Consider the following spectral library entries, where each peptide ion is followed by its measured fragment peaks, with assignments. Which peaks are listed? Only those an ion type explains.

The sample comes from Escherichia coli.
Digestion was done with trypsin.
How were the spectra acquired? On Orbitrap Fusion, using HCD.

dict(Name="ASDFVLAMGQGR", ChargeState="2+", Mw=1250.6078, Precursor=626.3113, msms=[(120.0805, 216, "immonium F"), (131.0813, 52, "a2+"), (157.1332, 167, "internal LA-CO"), (159.0761, 78, "b2+"), (175.1186, 72, "y1+"), (185.1280, 109, "internal LA"), (185.1643, 46, "internal VL-CO"), (213.1593, 44, "internal VL"), (219.1487, 84, "internal FV-CO"), (232.1400, 87, "y2+"), (235.1072, 91, "internal DF-CO"), (247.1435, 90, "internal FV"), (256.0924, 210, "b3-H2O+"), (263.1023, 118, "internal DF"), (274.1030, 392, "b3+"), (350.1341, 99, "internal SDF"), (360.1981, 55, "y3+"), (362.1704, 92, "internal DFV"), (393.1764, 303, "a4+"), (417.2200, 439, "y4+"), (421.1713, 274, "b4+"), (449.2023, 82, "internal SDFV"), (492.2449, 135, "a5+"), (502.2290, 55, "b5-H2O+"), (520.2394, 169, "b5+"), (548.2605, 429, "y5+"), (615.3115, 46, "b6-H2O+"), (619.2974, 726, "y6+"), (633.3260, 61, "b6+"), (732.3813, 999, "y7+"), (831.4481, 299, "y8+"), (978.5106, 82, "y9+")])
Match confidence: very high

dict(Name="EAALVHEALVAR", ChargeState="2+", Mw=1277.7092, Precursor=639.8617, msms=[(175.1185, 255, "y1+"), (201.0864, 214, "b2+"), (246.1555, 115, "y2+"), (254.1129, 144, "b3-H2O+"), (272.1236, 680, "b3+"), (357.2132, 157, "a4+"), (367.1971, 140, "b4-H2O+"), (385.2074, 384, "b4+"), (398.2265, 265, "y7++"), (447.7603, 107, "y8++"), (484.2718, 115, "b5+"), (529.3447, 253, "y5+"), (539.8211, 161, "y10++"), (630.8554, 370, "prec-H2O++"), (631.3569, 406, "prec-H2O++ 13C"), (631.8589, 480, "prec-H2O++ 13C2"), (658.3871, 396, "y6+"), (795.4456, 999, "y7+"), (894.5126, 401, "y8+")])
Match confidence: very high

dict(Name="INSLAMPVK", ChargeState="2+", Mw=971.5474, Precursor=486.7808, msms=[(129.1021, 220, "y1-H2O+"), (130.0862, 167, "y1-NH3+"), (147.1125, 404, "y1+"), (200.1392, 158, "a2+"), (211.1075, 285, "b2-NH3+"), (228.1341, 528, "b2+"), (272.1602, 110, "internal SLA"), (297.1556, 177, "b3-H2O+"), (315.1662, 187, "b3+"), (343.2339, 999, "y3+"), (386.2031, 101, "internal NSLA"), (474.2744, 212, "y4+"), (545.3113, 484, "y5+"), (658.3953, 202, "y6+"), (745.4245, 767, "y7+"), (842.4471, 194, "y8-NH3+"), (859.4695, 559, "y8+")])
Match confidence: very high

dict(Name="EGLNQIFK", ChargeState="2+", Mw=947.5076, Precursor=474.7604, msms=[(102.0548, 241, "a1+"), (120.0806, 654, "immonium F"), (129.1021, 413, "y1-H2O+"), (130.0861, 389, "y1-NH3+"), (147.1125, 879, "y1+"), (169.0605, 199, "b2-H2O+"), (187.0709, 157, "b2+"), (276.1683, 186, "y2-H2O+"), (282.1449, 112, "b3-H2O+"), (294.1810, 999, "y2+"), (356.1926, 134, "internal LNQ"), (396.1873, 170, "b4-H2O+"), (407.2649, 257, "y3+"), (518.2958, 255, "y4-NH3+"), (524.2460, 412, "b5-H2O+"), (535.3235, 193, "y4+"), (632.3403, 130, "y5-NH3+"), (649.3661, 447, "y5+")])
Match confidence: very high

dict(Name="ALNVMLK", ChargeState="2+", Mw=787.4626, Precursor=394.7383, msms=[(86.0963, 424, "immonium L/I"), (87.0552, 30, "immonium N"), (104.0527, 69, "immonium M"), (129.1021, 123, "y1-H2O+"), (130.0861, 85, "y1-NH3+"), (147.1124, 198, "y1+"), (157.1333, 999, "a2+"), (185.1281, 179, "b2+"), (186.1233, 171, "internal NV-CO"), (203.1209, 16, "internal VM-CO"), (214.1183, 272, "internal NV"), (217.1367, 32, "internal ML-CO"), (228.1339, 48, "internal LN"), (231.1158, 37, "internal VM"), (242.1860, 28, "y2-H2O+"), (245.1313, 25, "internal ML"), (260.1966, 216, "y2+"), (299.1712, 41, "b3+"), (327.2022, 44, "internal LNV"), (345.1586, 219, "internal NVM"), (391.2368, 209, "y3+"), (458.2419, 45, "internal LNVM"), (490.3050, 84, "y4+"), (587.3212, 55, "y5-NH3+"), (604.3476, 350, "y5+"), (700.4058, 11, "y6-NH3+"), (717.4316, 45, "y6+")])
Match confidence: very high